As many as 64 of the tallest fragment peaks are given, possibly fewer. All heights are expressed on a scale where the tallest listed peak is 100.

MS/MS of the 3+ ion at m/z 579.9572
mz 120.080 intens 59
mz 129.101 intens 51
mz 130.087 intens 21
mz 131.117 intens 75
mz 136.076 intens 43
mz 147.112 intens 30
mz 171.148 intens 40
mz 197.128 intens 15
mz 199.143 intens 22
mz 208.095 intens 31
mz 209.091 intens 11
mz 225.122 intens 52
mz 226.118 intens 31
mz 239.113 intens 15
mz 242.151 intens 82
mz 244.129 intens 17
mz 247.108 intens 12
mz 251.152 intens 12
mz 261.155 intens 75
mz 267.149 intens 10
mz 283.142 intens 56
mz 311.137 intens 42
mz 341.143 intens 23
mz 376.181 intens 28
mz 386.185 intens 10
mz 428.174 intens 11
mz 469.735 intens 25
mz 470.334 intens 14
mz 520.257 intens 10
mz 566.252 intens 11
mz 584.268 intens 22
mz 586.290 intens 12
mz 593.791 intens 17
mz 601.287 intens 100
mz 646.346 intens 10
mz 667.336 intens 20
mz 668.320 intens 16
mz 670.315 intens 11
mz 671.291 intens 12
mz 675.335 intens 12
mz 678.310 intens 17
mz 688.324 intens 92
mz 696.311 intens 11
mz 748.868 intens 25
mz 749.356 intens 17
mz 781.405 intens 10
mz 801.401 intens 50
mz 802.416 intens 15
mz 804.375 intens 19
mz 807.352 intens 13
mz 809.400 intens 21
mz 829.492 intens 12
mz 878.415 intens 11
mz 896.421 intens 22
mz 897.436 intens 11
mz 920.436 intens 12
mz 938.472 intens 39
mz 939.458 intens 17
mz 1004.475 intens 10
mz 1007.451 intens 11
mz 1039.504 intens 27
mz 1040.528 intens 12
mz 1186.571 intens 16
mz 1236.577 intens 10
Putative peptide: LQYFFTHLSPQDNK (confident, 99%)
Mods: none; Matched intensity: 69%; Bonds covered: 11 of 13; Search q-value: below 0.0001; From protein: Protein kinase MCK1 (MCK1, P21965); Position in protein: 95-108; Taxon: Saccharomyces cerevisiae; Observed mass: 1736.850 Da; Order not shown by the fragments: L1-Q2, P10-Q11
Peak labels: 601.287 y5, 688.324 y6, 242.151 b2, 261.155 y2, 120.080 immonium F, 283.142 int YF-CO, 225.122 b2-NH3, 129.101 y1-H2O, 801.401 y7, 136.076 immonium Y, 311.137 int YF, 938.472 y8, 226.118 int PQ, 147.112 y1, 376.181 y3, 1039.504 y9, 748.868 y12++, 469.735 y8++, 341.143 int PQD, 584.268 y5-NH3, 130.087 y1-NH3, 667.336 y11++, 804.375 y13-NH3++, 593.791 y10++, 244.129 y2-NH3, 1186.571 y10, 239.113 int TH, 920.436 b7-NH3, 251.152 int HL, 671.291 y6-NH3, 670.315 y6-H2O, 428.174 int SPQD, 520.257 y9++

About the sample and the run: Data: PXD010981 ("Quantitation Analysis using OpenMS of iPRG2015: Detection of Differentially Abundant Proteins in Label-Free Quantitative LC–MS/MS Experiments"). Material from Saccharomyces cerevisiae was analysed. Experimental condition: strain: S288c (ATCC 204508); material: tryptic digest of whole cells with spiked-in protein digests; spike-in mixture: sample 1. Proteolysis was carried out with trypsin. The spectra come from Q Exactive, and fragmentation was by HCD.